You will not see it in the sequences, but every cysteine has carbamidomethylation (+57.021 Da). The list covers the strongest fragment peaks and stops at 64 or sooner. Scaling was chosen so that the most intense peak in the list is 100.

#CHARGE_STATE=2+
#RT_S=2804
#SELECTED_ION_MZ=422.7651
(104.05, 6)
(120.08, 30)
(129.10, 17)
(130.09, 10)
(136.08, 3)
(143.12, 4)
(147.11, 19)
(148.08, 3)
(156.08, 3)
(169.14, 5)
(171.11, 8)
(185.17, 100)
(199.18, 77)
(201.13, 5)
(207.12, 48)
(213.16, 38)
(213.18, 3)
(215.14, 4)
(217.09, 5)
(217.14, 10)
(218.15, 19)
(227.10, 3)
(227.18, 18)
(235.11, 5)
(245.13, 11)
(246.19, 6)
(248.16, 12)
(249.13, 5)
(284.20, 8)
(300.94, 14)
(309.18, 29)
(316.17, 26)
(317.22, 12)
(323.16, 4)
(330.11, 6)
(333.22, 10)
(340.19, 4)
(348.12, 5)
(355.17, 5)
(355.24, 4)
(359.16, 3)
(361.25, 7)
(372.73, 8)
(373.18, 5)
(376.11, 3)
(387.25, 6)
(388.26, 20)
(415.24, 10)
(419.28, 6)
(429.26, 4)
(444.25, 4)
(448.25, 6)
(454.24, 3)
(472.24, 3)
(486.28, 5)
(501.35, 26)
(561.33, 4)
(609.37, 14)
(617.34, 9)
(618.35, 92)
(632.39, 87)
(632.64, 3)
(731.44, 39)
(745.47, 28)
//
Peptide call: ILGLDSVK
Confidence: 99%
Modifications: none; Chemical formula: C38H69N9O12; Calculated mass: 843.5066 Da; Mass error: +10.7 ppm; Intensity explained: 31%; Bond coverage: 7 of 7; Protein's organism: Carnobacterium maltaromaticum
Peak assignments:
- y1-H2O, 129.10
- y1-NH3, 130.09
- y1, 147.11
- a2, 199.18
- b2, 227.18
- y2, 246.19
- b3, 284.20
- y3, 333.22
- int(GLDS), 373.18
- y4, 448.25
- y5, 561.33
- y6, 618.35
- y7, 731.44
Further peaks fit a co-eluting peptide: VLMLAVAK/2 at m/z 422.78, with b2 213.16, y2 218.15, y3 317.22, y4 388.26, y5 501.35, y6 632.39, y7 745.47

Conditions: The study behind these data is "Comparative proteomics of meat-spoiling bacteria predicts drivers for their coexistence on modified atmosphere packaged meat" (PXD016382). Recorded for this sample: material: bacterial cells; medium: meat simulation medium; time: exponential growth phase. For digestion, trypsin was used. For these measurements the instrument was Q Exactive HF-X and fragmentation was done by HCD.